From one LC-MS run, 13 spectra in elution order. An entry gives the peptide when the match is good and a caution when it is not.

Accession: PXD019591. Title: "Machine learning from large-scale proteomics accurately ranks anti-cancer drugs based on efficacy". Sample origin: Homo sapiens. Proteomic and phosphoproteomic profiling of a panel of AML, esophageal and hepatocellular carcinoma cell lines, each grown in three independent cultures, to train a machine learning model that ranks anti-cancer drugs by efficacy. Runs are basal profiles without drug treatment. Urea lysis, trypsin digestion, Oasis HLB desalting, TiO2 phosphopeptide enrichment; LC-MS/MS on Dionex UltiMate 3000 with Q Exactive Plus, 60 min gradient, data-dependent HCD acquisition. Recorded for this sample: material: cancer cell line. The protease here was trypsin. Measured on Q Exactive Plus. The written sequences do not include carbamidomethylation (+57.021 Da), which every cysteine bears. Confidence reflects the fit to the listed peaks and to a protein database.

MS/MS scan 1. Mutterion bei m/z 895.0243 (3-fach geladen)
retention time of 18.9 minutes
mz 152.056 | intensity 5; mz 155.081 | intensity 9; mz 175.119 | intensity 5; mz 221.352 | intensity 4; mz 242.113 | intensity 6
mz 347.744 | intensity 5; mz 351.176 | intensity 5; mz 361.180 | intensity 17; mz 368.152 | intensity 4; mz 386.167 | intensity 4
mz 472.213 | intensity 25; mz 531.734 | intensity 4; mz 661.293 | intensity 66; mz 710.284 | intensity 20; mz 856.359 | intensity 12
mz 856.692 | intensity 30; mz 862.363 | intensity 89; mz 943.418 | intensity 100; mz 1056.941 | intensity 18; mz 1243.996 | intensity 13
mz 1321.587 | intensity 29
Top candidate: PGSGSSSGSSNSGSQPGSHPGSQS[+79.9663]GSGER
Confidence: 30%
Other contenders: PGSGSSSGSSNSGSQPGSHPGS[+79.9663]QSGSGER (30%); PGSGSSSGSSNSGSQPGSHPGSQSGS[+79.9663]GER (25%)
Ion assignments (first sequence): 943.418 = y10-H3PO4, 862.363 = precursor-H3PO4+++, 661.293 = y14-H3PO4++, 1321.587 = y14-H3PO4, 472.213 = y10-H3PO4++, 710.284 = y14++, 1056.941 = y23-H3PO4++, 361.180 = y3, 155.081 = b2, 242.113 = b3, 175.119 = y1, 386.167 = b5, 368.152 = b5-H2O

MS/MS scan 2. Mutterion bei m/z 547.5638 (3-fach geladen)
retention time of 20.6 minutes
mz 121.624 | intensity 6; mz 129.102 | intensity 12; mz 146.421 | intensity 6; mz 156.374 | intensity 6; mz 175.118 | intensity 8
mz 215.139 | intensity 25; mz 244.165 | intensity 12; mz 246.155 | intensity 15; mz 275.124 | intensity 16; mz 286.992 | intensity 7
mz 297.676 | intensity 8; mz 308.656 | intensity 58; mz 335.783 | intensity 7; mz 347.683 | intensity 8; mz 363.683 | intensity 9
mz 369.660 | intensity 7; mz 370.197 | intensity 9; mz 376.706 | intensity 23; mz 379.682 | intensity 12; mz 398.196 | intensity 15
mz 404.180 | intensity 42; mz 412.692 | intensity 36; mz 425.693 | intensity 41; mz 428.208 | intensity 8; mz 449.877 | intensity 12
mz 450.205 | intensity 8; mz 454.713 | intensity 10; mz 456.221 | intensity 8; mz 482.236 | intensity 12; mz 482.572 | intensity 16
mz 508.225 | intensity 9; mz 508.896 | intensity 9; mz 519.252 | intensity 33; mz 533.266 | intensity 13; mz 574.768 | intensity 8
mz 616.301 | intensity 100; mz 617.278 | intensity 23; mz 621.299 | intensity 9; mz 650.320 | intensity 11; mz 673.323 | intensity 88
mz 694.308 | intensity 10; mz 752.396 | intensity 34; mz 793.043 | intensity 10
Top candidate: HHLDNSS[+79.9663]PGPGSEAR
Confidence: 70%
Other contenders: HHLDNS[+79.9663]SPGPGSEAR (30%)
Ion assignments (first sequence): 616.301 = y6, 673.323 = y7, 308.656 = y6++, 519.252 = y5, 617.278 = b5, 275.124 = b2, 246.155 = y2, 370.197 = b3-H2O, 175.118 = y1

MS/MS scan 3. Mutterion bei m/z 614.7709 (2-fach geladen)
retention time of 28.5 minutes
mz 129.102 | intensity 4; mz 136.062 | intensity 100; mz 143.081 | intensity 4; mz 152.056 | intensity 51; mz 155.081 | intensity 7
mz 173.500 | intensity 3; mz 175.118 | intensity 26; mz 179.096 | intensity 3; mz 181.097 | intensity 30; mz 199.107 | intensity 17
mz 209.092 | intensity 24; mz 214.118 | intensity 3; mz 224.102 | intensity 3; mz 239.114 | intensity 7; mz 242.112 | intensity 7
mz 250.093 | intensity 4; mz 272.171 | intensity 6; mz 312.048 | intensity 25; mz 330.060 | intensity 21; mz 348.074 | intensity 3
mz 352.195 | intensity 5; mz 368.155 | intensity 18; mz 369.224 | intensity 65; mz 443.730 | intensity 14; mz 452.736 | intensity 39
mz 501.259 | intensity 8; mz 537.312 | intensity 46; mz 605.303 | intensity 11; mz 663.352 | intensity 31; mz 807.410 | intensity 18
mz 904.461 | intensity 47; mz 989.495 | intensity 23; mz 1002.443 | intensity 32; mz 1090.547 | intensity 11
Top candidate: EPPGSGS[+79.9663]PAPPR
Confidence: 95%
Specificity: one end was not made by the enzyme
Ion assignments: 369.224 = y3, 904.461 = y10-H3PO4, 537.312 = y5, 452.736 = y10-H3PO4++, 1002.443 = y10, 663.352 = y7-H3PO4, 175.118 = y1, 209.092 = b2-H2O, 807.410 = y9-H3PO4, 199.107 = a2, 501.259 = y11-H3PO4++, 155.081 = int. PG, 242.112 = int. PGS, 272.171 = y2, 352.195 = y3-NH3, 224.102 = int. PGS-H2O

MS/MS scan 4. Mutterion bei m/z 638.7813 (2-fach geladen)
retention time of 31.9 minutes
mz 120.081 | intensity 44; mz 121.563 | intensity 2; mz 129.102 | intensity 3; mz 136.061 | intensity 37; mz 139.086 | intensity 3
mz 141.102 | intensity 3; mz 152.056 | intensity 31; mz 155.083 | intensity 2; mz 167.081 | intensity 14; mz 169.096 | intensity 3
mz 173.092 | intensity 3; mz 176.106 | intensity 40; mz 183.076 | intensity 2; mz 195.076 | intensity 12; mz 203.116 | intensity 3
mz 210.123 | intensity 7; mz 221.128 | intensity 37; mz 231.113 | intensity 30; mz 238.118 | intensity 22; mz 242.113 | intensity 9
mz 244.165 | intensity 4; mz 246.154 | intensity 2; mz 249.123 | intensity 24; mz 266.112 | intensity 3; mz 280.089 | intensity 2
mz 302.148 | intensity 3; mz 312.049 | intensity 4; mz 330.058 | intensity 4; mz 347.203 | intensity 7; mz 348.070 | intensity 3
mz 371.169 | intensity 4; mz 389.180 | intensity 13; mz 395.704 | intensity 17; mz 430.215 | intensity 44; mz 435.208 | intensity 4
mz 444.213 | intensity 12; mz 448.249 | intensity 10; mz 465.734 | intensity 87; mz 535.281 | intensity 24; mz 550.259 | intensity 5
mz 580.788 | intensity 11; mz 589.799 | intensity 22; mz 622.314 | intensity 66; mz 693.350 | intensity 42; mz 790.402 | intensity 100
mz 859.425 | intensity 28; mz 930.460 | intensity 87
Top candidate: FTAS[+79.9663]PASSTTAR
Confidence: 99%
Specificity: one end was not made by the enzyme
Ion assignments: 790.402 = y8, 465.734 = y10-H3PO4++, 930.460 = y10-H3PO4, 622.314 = y6, 430.215 = y9-H3PO4++, 120.081 = Imm-F, 693.350 = y7, 221.128 = a2, 231.113 = b2-H2O, 859.425 = y9-H3PO4, 535.281 = y5, 249.123 = b2, 395.704 = y8++, 389.180 = b4-H3PO4, 448.249 = y4, 347.203 = y3, 141.102 = int. PA-CO, 169.096 = int. PA, 173.092 = int. TA, 302.148 = b3-H2O, 246.154 = y2, 155.083 = int. TA-H2O

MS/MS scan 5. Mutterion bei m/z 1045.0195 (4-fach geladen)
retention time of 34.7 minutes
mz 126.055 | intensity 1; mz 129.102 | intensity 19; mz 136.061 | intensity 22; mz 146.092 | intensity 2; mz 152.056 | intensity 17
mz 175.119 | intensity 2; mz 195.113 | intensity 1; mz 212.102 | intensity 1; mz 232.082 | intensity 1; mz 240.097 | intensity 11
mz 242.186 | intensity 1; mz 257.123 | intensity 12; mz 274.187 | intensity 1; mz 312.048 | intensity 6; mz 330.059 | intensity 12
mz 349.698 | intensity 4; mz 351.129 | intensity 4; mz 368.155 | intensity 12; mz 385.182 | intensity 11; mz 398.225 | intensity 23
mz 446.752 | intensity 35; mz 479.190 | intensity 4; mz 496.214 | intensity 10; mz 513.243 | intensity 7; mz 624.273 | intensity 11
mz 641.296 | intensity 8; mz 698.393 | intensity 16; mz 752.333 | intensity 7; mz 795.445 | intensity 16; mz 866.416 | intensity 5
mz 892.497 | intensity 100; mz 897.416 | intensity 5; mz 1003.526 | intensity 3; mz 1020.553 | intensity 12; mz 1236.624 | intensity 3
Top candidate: no peptide assigned

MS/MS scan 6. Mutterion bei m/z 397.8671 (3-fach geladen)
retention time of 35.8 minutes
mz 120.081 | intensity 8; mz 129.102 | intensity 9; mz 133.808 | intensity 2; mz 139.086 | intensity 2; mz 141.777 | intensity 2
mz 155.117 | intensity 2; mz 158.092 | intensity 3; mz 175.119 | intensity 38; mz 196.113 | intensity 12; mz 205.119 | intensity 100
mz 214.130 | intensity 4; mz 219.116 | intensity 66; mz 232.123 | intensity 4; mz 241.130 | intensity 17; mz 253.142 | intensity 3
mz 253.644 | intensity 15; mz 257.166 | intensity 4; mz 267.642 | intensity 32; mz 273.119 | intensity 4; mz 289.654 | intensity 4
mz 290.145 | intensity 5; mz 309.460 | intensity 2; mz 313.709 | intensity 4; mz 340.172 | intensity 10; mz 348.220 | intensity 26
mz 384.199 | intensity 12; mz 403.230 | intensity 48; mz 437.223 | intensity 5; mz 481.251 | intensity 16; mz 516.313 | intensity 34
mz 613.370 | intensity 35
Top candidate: GRTS[+79.9663]PPLLDR
Confidence: 60%
Other contenders: GRT[+79.9663]SPPLLDR (40%)
Ion assignments (first sequence): 403.230 = y3, 175.119 = y1, 613.370 = y5, 516.313 = y4, 241.130 = b5-H3PO4++, 481.251 = b5-H3PO4, 384.199 = b4-H3PO4, 290.145 = y2, 214.130 = b2, 289.654 = b6-H3PO4++, 273.119 = y2-NH3, 158.092 = b3++

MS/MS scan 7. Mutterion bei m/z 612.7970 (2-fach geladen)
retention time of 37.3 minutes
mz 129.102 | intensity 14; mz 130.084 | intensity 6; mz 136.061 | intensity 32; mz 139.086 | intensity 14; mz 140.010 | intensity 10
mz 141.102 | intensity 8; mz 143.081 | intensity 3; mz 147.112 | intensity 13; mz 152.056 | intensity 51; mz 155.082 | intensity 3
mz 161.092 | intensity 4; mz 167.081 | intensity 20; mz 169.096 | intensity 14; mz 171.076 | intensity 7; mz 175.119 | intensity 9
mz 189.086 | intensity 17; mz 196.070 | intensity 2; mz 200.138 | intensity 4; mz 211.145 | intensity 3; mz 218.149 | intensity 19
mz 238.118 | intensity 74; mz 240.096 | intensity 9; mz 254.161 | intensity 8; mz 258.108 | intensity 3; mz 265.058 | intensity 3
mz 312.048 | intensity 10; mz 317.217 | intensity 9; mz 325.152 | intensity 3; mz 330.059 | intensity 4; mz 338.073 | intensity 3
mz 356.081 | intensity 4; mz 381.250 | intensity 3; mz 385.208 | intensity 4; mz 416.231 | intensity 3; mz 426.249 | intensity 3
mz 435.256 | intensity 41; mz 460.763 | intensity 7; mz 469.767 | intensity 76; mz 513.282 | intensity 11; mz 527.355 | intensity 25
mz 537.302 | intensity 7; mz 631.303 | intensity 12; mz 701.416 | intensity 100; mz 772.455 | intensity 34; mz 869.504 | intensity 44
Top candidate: TSS[+79.9663]PASSPLVAK
Confidence: 99%
Specificity: one end was not made by the enzyme
Ion assignments: 701.416 = y7, 469.767 = y10-H3PO4++, 869.504 = y9, 435.256 = y9++, 772.455 = y8, 527.355 = y5, 218.149 = y2, 189.086 = b2, 129.102 = y1-H2O, 169.096 = int. PA, 147.112 = y1, 513.282 = y11-H3PO4++, 317.217 = y3, 141.102 = int. PA-CO, 171.076 = b2-H2O, 130.084 = y1-NH3, 385.208 = int. SSPL, 356.081 = b3, 161.092 = a2, 200.138 = y2-H2O, 265.058 = int. S[+79.9663]P, 426.249 = y9-H2O++, 258.108 = b3-H3PO4, 381.250 = int. PLVA, 211.145 = int. PL, 338.073 = b3-H2O

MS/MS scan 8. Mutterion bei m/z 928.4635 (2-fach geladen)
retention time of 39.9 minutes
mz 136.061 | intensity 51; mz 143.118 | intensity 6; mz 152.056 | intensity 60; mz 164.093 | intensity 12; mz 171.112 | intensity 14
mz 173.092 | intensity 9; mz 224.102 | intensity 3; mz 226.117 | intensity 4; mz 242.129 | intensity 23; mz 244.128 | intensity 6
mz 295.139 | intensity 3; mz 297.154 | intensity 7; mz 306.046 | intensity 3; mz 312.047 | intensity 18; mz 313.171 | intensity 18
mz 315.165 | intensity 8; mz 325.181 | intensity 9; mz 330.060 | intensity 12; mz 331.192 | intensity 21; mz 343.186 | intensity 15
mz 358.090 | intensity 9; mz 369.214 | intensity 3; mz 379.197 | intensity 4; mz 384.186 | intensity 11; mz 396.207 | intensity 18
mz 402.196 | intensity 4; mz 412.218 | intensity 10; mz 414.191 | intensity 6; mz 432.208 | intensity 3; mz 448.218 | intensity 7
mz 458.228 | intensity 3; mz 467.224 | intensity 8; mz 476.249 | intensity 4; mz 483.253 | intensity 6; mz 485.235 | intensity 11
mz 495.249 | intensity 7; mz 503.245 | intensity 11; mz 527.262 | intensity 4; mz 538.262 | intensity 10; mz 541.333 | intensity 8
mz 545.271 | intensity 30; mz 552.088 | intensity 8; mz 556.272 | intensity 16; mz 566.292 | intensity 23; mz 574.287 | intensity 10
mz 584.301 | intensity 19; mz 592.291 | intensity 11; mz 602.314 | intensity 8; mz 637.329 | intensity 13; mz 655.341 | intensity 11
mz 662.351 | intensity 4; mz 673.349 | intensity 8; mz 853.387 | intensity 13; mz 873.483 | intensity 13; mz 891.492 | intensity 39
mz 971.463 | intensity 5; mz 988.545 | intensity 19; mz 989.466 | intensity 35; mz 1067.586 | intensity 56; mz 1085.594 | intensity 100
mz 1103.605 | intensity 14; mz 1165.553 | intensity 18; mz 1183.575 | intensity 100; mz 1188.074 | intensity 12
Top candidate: AVATSTAAPPPPSS[+79.9663]PLPSK
Confidence: 70%
Other contenders: AVATSTAAPPPPS[+79.9663]SPLPSK (20%)
Ion assignments (first sequence): 1085.594 = y11-H3PO4, 1183.575 = y11, 891.492 = y9-H3PO4, 989.466 = y9, 331.192 = y3, 584.301 = b7-H2O, 988.545 = y10-H3PO4, 1165.553 = y11-H2O, 171.112 = b2, 655.341 = b8-H2O, 592.291 = y11++, 412.218 = b5-H2O, 173.092 = int. AT, 602.314 = b7, 541.333 = y5, 673.349 = b8, 143.118 = a2, 244.128 = int. TAA, 971.463 = y9-H2O, 476.249 = int. PPPPS, 226.117 = int. TAA-H2O, 379.197 = int. PPPS

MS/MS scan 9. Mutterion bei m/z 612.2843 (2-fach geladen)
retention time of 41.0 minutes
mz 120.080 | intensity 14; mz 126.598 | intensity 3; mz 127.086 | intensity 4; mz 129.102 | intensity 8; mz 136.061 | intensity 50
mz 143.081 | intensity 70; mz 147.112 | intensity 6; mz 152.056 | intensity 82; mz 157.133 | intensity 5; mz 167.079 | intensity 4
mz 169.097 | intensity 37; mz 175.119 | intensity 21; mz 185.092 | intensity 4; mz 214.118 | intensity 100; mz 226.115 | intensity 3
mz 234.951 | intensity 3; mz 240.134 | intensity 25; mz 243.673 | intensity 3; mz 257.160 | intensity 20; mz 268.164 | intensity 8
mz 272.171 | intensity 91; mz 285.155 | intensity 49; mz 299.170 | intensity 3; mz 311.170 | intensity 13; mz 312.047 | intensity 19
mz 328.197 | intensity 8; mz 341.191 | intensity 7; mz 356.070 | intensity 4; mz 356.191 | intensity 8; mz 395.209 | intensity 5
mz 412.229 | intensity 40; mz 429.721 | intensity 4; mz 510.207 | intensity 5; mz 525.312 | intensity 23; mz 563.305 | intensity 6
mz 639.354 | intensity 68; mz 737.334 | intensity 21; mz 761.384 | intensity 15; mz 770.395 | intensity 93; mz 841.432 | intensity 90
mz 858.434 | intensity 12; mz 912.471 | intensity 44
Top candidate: AAAAAMNLAS[+79.9663]PR
Confidence: 99%
Specificity: one end was not made by the enzyme
Ion assignments: 214.118 = b3, 770.395 = y7-H3PO4, 272.171 = y2, 841.432 = y8-H3PO4, 143.081 = b2, 639.354 = y6-H3PO4, 285.155 = b4, 912.471 = y9-H3PO4, 412.229 = y4-H3PO4, 525.312 = y5-H3PO4, 737.334 = y6, 175.119 = y1, 257.160 = a4, 328.197 = a5, 356.191 = b5, 341.191 = y3-H3PO4, 510.207 = y4, 299.170 = int. NLA

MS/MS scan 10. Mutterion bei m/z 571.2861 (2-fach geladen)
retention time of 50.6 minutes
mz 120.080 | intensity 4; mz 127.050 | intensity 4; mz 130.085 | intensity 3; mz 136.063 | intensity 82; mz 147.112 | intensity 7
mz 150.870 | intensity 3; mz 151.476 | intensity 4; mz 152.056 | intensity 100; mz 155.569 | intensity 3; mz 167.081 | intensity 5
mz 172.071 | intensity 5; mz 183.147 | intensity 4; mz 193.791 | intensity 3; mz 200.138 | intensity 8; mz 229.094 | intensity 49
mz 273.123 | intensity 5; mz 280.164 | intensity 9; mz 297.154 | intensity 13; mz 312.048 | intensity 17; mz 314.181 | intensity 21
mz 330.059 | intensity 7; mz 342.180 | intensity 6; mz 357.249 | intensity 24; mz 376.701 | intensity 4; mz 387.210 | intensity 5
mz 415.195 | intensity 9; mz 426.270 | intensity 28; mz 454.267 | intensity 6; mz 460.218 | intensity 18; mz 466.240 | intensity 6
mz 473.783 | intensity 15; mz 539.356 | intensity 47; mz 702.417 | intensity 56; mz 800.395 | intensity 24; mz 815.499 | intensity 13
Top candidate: GGNIYIS[+79.9663]PLK
Confidence: 55%
Other contenders: anything else (45%)
Ion assignments: 702.417 = y6-H3PO4, 229.094 = b3, 539.356 = y5-H3PO4, 426.270 = y4-H3PO4, 800.395 = y6, 357.249 = y3, 314.181 = a4, 815.499 = y7-H3PO4, 147.112 = y1, 342.180 = b4, 172.071 = int. GN, 130.085 = y1-NH3

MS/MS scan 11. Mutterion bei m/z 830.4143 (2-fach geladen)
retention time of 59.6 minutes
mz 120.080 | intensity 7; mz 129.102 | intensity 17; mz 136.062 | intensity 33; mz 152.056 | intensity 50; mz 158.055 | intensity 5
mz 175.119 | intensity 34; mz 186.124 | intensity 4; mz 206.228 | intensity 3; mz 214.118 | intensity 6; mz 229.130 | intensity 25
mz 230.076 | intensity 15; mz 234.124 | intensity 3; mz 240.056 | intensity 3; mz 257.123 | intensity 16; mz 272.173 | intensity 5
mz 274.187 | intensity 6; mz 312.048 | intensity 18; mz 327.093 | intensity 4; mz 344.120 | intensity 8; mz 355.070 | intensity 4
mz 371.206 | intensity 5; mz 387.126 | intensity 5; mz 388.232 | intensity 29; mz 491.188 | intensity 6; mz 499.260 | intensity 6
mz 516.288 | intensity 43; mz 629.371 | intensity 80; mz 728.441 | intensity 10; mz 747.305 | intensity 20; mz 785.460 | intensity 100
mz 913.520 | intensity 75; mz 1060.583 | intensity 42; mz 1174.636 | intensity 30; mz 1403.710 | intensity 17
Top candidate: [+43.0058]-GGVNDNFQGVLQNVR
Confidence: 85%
Other contenders: anything else (15%)
Ion assignments: 785.460 = y7, 629.371 = y5, 913.520 = y8, 516.288 = y4, 1060.583 = y9, 175.119 = y1, 1174.636 = y10, 388.232 = y3, 229.130 = a3, 747.305 = b7, 1403.710 = y12, 257.123 = b3, 230.076 = int. ND, 728.441 = y6, 344.120 = int. NDN, 120.080 = Imm-F, 491.188 = int. NDNF, 274.187 = y2, 499.260 = y4-NH3, 214.118 = int. VN, 158.055 = b2, 371.206 = y3-NH3, 186.124 = int. VN-CO

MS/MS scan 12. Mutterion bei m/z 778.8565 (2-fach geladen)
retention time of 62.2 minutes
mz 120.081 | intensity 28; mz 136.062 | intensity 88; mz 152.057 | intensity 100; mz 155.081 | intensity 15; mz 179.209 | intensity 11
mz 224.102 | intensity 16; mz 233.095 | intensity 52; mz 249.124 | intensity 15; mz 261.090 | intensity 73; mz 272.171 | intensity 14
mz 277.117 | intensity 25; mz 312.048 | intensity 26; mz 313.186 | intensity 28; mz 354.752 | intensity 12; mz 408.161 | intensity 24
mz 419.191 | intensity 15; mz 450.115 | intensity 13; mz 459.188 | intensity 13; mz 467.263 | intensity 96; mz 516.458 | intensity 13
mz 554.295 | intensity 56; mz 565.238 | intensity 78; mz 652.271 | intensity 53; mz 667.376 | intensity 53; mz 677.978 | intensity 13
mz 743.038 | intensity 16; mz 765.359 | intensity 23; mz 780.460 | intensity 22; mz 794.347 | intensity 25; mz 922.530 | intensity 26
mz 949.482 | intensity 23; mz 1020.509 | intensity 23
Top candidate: MEFEAALLSPGS[+79.9663]PK
Confidence: 99%
Specificity: one end was not made by the enzyme
Ion assignments: 467.263 = y5-H3PO4, 565.238 = y5, 261.090 = b2, 554.295 = y6-H3PO4, 652.271 = y6, 667.376 = y7-H3PO4, 233.095 = a2, 313.186 = y3-H3PO4, 120.081 = Imm-F, 922.530 = y10-H3PO4, 277.117 = int. EF, 408.161 = b3, 765.359 = y7, 949.482 = y9, 1020.509 = y10, 780.460 = y8-H3PO4, 249.124 = int. EF-CO, 419.191 = int. FEAA, 155.081 = int. PG

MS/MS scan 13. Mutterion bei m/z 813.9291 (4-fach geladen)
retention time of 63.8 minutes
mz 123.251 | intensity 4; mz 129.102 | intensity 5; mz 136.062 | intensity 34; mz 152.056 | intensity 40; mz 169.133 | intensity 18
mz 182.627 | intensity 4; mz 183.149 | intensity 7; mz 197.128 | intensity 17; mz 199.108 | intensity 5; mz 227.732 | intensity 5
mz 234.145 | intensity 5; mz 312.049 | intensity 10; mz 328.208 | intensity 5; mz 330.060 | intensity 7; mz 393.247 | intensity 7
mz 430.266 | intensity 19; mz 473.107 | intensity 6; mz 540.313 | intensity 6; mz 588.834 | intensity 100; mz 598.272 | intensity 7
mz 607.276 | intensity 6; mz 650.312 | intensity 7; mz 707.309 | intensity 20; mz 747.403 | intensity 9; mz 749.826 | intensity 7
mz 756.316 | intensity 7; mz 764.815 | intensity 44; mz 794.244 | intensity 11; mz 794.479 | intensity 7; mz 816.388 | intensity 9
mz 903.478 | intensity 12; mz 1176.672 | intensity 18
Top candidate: PADTPPAPS[+79.9663]PPPTPAPVPVPLPPSTPAPVPVSK
Confidence: 45%
Other contenders: PADT[+79.9663]PPAPSPPPTPAPVPVPLPPSTPAPVPVSK (10%); PADTPPAPSPPPT[+79.9663]PAPVPVPLPPSTPAPVPVSK (5%); anything else (40%)
Ion assignments (first sequence): 588.834 = y12++, 430.266 = y4, 1176.672 = y12, 816.388 = b9-H3PO4, 794.479 = y8, 650.312 = b7, 393.247 = int. PVPV, 540.313 = y11++, 234.145 = y2, 129.102 = y1-H2O